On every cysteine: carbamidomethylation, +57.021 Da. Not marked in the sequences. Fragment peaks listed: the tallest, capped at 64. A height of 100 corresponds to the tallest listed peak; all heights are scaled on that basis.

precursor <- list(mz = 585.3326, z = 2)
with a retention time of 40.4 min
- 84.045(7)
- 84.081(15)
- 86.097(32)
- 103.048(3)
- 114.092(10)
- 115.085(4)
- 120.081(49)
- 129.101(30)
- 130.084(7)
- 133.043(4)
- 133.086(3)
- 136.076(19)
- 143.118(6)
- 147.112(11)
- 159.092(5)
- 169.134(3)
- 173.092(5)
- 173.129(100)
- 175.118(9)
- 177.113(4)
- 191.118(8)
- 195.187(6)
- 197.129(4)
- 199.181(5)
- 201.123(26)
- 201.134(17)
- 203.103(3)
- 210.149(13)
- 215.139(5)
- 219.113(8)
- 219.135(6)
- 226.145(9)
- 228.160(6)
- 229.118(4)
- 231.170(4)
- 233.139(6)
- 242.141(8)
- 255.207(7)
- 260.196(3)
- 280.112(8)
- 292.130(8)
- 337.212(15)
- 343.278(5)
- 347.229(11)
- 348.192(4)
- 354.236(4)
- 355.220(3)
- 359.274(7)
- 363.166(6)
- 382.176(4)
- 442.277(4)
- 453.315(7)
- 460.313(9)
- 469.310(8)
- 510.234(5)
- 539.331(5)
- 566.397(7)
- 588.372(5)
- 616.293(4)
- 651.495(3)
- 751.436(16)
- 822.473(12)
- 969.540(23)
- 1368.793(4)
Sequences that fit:
1. TVFAYQISLK (prob. 0.99)
Modified residues: none; Monoisotopic mass: 1168.6492 Da; Matched intensity: 63%; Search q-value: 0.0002
Peak labels:
immonium Q-NH3 84.045
immonium K-NH3 84.081
immonium L/I 86.097
immonium F 120.081
y1-H2O 129.101
y1-NH3 130.084
immonium Y 136.076
y1 147.112
a2 173.129
int FA-CO 191.118
b2 201.123
int FA 219.113
y2 260.196
int YQ 292.130
y3 347.229
b3 348.192
int AYQ 363.166
int FAY 382.176
y4 460.313
int FAYQ 510.234
y5 588.372
y6 751.436
y7 822.473
y8 969.540

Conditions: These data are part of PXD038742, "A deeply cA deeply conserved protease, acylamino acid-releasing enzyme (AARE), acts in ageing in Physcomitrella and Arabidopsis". Experimental condition: organism: Physcomitrella patens. The protease here was trypsin. The spectra were recorded on Q Exactive.